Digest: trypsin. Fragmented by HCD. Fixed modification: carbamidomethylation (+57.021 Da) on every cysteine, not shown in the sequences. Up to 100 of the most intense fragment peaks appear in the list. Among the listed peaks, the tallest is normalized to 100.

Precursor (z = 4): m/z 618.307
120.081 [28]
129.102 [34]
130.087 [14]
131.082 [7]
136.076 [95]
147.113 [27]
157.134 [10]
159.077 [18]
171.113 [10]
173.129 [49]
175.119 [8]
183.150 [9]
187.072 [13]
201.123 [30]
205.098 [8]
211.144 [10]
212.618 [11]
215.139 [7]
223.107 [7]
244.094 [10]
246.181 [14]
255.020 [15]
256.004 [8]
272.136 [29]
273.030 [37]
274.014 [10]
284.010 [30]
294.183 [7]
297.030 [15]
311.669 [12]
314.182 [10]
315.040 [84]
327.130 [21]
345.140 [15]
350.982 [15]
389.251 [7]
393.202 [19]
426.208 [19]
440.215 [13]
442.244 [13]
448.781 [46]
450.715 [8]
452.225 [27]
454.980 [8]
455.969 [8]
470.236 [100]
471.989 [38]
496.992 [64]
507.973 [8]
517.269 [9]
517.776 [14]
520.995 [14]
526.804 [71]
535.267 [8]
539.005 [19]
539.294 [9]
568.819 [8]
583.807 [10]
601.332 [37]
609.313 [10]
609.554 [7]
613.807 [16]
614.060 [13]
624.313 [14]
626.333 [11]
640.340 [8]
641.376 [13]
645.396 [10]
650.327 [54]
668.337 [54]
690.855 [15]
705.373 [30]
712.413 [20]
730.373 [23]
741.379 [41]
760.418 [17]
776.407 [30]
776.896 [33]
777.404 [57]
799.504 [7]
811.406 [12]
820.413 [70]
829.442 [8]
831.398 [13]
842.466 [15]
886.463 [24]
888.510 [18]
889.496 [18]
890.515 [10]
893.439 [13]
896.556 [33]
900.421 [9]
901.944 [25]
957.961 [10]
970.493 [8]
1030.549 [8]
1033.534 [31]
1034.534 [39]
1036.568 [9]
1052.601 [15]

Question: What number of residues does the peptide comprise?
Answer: 22 residues.

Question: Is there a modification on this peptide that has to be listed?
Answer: Negative.

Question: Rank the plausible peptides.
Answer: RDPTPTYSATEDTFKDTANLVK
Conf.: 99%

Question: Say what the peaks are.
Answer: {"147.113": "y1", "246.181": "y2", "645.396": "y6", "760.418": "y7", "888.510": "y8", "568.819": "y10++", "626.333": "y11++", "690.855": "y12++", "741.379": "y13++", "776.896": "y14++", "820.413": "y15++", "901.944": "y16++", "272.136": "b2", "470.236": "b4", "668.337": "b6", "831.398": "b7", "129.102": "y1-H2O", "130.087": "y1-NH3", "811.406": "y15-H2O++", "893.439": "y16-NH3++", "452.225": "b4-H2O", "650.327": "b6-H2O", "900.421": "b8-H2O", "450.715": "b8-H2O++", "442.244": "a4", "640.340": "a6", "613.807": "prec-H2O++++", "120.081": "immonium F", "136.076": "immonium Y", "614.060": "prec-H2O++++ iso1", "777.404": "y14++ iso1"}

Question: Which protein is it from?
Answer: Low-density lipoprotein receptor-related protein 2 (LRP2, P98164), residues 4629 to 4650.